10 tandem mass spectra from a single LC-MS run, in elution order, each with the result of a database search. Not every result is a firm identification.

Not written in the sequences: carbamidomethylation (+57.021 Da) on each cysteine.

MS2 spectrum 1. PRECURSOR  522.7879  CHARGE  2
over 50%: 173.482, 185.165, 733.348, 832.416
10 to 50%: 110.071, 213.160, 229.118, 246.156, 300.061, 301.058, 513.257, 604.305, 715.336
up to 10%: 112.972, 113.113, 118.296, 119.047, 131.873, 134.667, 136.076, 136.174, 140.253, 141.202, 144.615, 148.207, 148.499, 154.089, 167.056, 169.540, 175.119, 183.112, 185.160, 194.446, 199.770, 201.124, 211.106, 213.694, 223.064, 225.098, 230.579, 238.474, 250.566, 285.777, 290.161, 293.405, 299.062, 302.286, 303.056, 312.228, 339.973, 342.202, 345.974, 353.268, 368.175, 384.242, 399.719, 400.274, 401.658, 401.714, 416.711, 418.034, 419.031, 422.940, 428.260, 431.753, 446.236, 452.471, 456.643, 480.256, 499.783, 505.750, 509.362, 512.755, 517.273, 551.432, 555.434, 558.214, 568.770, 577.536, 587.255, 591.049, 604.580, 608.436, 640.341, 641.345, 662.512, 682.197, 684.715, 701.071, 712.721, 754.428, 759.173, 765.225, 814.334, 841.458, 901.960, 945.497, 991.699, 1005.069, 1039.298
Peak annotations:
ion	m/z
y1	175.119
y2	246.156
y4	446.236
y5	517.273
y6	604.305
y7	733.348
y8	832.416
y8²⁺	416.711
y9	945.497
b2	213.160
b3	312.228
y7-H2O	715.336
a2	185.165
VE-CO internal	201.124
VE-H2O internal	211.106
VE internal	229.118
IVE internal	342.202
Putative IDs:
1. VIVESAAEAR - high

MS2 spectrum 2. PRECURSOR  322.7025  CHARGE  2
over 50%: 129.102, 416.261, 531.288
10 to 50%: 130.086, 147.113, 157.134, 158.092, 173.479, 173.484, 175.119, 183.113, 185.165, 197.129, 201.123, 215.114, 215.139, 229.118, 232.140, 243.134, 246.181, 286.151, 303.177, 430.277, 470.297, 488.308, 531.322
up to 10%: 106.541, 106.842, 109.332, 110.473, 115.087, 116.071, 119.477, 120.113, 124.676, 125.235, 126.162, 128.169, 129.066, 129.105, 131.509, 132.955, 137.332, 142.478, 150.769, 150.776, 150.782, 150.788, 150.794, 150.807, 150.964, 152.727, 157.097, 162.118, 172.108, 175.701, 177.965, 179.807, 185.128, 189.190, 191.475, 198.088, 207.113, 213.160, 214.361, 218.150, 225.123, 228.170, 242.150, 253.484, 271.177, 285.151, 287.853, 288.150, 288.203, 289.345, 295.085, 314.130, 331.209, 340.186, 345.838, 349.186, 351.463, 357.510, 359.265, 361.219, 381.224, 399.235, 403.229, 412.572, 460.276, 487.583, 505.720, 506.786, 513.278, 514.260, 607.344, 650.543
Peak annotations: nothing assigned
Putative IDs: not identified

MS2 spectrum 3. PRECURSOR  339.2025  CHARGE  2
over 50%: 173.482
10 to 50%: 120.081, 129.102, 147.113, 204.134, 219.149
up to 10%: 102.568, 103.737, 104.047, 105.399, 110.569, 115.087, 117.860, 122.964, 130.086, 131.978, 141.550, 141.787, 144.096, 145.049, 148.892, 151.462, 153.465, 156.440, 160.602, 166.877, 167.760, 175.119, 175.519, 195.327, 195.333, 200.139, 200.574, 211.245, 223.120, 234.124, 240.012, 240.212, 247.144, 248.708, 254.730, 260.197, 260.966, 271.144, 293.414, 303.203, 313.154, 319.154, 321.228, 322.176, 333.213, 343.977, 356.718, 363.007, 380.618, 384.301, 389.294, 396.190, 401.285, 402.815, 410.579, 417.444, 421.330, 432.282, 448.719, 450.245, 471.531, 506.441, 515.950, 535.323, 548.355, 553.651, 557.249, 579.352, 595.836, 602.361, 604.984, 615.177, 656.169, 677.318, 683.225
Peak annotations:
ion	m/z
y1	147.113
y2	260.197
y5	535.323
b4	271.144
y1-H2O	129.102
y1-NH3	130.086
a2	115.087
immonium F	120.081
Putative IDs:
1. AAAGFLK - moderate

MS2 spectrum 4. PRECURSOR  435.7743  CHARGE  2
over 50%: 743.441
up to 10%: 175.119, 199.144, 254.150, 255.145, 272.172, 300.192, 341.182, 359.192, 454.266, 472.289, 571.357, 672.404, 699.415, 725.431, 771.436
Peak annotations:
ion	m/z
y1	175.119
y4	472.289
Putative IDs:
1. LLATSPLR - low

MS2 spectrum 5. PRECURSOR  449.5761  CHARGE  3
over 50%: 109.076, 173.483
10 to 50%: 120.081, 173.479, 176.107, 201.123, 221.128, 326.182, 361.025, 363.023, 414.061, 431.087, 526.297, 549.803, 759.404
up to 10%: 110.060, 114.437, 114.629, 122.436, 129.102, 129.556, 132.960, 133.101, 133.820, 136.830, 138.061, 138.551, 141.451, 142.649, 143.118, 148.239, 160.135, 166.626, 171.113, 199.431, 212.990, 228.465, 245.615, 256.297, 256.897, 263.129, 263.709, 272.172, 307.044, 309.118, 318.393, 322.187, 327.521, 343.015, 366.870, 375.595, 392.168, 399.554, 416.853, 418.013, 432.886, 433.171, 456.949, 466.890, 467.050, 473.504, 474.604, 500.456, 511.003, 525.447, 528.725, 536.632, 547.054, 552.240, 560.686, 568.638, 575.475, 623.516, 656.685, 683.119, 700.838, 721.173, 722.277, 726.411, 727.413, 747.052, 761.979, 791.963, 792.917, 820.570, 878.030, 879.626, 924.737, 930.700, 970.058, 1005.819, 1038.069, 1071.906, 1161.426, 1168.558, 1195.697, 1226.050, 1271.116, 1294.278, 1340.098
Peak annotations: nothing assigned
Putative IDs: unknown

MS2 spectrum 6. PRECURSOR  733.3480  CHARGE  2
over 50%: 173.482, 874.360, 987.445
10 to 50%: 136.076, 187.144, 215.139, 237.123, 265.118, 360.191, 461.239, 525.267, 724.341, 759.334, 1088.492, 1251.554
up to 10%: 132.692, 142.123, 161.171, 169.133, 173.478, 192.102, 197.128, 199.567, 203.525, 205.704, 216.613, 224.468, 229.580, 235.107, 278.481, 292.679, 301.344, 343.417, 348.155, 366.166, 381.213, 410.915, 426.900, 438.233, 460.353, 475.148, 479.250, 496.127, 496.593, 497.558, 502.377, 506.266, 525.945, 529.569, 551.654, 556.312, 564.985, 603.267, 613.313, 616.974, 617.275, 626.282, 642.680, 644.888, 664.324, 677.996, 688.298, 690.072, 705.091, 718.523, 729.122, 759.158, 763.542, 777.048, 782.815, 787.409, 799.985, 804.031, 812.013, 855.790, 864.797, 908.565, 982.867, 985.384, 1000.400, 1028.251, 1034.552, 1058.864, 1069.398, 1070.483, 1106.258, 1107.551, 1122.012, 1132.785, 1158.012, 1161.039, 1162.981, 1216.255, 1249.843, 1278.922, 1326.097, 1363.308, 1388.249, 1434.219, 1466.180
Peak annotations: nothing assigned
Putative IDs: none found

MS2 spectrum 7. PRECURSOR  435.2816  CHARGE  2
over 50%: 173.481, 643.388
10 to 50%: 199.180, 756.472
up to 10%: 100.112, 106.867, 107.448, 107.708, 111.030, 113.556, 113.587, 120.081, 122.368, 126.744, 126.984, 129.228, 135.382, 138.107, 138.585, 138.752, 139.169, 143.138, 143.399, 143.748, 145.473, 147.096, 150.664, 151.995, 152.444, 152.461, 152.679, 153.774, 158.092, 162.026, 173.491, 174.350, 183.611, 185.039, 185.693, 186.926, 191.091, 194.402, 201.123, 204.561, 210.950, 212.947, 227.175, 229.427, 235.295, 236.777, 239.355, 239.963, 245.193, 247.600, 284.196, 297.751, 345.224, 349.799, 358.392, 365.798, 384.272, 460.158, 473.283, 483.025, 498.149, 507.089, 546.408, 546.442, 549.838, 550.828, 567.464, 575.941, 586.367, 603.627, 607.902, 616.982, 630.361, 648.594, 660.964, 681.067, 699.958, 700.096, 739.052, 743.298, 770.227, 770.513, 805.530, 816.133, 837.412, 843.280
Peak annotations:
ion	m/z
y3	345.224
y4	473.283
y5	586.367
y6	643.388
y7	756.472
b2	227.175
b3	284.196
y1-NH3	158.092
a2	199.180
Putative IDs:
1. ILGLQGLR - moderate

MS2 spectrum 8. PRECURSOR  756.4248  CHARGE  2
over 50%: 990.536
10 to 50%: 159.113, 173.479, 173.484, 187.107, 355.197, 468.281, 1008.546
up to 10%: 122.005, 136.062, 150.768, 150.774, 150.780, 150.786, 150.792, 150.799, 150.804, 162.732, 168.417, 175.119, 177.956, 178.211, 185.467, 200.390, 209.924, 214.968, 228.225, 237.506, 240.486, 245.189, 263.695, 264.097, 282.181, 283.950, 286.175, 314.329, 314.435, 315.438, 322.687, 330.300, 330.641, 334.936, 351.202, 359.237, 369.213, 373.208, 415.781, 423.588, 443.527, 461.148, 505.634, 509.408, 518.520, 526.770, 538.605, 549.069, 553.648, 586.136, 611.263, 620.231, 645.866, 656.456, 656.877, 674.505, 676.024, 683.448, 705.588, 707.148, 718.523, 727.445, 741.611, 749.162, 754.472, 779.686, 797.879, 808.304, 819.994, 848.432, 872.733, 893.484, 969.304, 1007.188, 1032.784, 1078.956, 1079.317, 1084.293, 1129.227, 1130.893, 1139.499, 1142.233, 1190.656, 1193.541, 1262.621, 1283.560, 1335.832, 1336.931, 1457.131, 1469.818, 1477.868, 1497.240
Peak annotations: nothing assigned
Putative IDs: unknown

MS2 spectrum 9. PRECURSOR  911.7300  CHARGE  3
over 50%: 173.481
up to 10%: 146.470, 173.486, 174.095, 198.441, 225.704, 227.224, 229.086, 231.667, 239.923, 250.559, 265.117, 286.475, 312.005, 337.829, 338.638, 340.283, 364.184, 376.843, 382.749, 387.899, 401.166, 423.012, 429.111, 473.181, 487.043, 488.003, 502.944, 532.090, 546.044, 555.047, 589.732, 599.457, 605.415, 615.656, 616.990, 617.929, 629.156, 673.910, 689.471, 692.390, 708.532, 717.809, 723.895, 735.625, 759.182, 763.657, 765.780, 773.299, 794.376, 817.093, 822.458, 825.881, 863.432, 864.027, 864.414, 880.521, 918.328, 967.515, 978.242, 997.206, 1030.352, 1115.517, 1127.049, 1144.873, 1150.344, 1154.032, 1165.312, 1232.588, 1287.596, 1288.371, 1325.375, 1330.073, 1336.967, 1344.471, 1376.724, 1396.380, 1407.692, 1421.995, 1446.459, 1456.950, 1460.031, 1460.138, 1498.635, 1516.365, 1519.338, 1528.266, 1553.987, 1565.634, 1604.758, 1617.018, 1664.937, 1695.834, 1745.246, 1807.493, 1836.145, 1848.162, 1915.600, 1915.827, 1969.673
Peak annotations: nothing assigned
Putative IDs: no peptide assigned

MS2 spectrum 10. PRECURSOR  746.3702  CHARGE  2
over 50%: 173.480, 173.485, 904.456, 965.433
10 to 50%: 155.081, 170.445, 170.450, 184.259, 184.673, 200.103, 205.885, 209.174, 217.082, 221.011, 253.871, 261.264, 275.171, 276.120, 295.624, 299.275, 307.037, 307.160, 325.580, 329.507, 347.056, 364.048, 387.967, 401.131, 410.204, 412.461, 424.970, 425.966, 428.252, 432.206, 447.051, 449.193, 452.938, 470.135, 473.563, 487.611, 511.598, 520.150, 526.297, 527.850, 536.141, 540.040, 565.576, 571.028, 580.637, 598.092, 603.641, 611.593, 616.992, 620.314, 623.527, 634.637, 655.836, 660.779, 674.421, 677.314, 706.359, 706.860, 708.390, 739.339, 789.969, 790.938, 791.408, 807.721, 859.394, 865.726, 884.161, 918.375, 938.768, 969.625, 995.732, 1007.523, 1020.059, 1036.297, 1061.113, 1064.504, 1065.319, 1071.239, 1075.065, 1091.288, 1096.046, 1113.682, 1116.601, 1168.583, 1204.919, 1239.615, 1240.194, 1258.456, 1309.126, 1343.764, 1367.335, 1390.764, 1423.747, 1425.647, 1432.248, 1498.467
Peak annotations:
ion	m/z
y3	275.171
y6	739.339
y8	965.433
y9	1064.504
b3	200.103
b6	526.297
b5-NH3	410.204
Putative IDs:
1. AGALNVPEWYDAGK with an M+1 precursor - very low
2. WAVAVEM[+15.9949]QPAM[+15.9949]VK - very low
The fragments do not clearly separate these candidates.

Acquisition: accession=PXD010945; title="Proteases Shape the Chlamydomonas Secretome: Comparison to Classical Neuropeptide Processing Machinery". The biological material was derived from Chlamydomonas reinhardtii. Recorded for this sample: material: soluble secretome of mating gametes; extract: SDS-PAGE gel slice, tryptic digest. Digestion protease: trypsin. The fragmentation method was HCD, and the measurements were made on Orbitrap Fusion.